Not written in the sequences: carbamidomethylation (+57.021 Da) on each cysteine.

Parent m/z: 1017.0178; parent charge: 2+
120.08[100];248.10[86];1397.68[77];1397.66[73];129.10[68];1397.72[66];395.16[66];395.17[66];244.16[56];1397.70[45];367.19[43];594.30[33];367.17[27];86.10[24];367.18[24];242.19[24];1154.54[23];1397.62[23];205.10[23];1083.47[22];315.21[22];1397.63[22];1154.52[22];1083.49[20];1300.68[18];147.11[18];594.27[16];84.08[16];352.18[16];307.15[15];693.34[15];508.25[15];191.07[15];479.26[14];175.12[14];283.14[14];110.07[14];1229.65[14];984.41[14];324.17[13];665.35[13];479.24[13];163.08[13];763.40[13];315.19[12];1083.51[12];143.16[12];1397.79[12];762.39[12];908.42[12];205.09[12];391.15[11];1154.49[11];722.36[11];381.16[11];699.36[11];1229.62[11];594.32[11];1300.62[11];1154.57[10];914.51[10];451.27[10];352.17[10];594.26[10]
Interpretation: (+43.01)-FGFIKPPANVDVCMVAPK
Confidence: 85%
PTMs: carbamylation on the N-terminus
Chemical formula: C93H145N23O24S2
Monoisotopic mass: 2032.0274 Da
Error: -3.1 ppm
Matched intensity: 39%
Bonds covered: 9 of 17
Species: Streptomyces globisporus
Order not shown by the fragments: F1-G2, P7-D11, V12-V15
Peak labels: 86.10 (immonium L/I), 120.08 (immonium F), 129.10 (y1-H2O), 147.11 (y1), 163.08 (a1), 244.16 (y2), 248.10 (b2), 283.14 (PAN internal), 315.21 (y3), 367.18 (a3), 395.17 (b3), 508.25 (b4), 763.40 (y14^2), 1229.62 (b11), 1300.62 (y12), 1397.68 (y13)

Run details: The sample was taken from Streptomyces globisporus. Recorded for this sample: material: mycelium; setting: rhizosphere isolate of wild medicinal plants; medium: ISP-4 broth; time: 3 days growth; extract: intracellular proteins, tryptic digest. The protease used was trypsin. Analysis was carried out on TripleTOF 5600.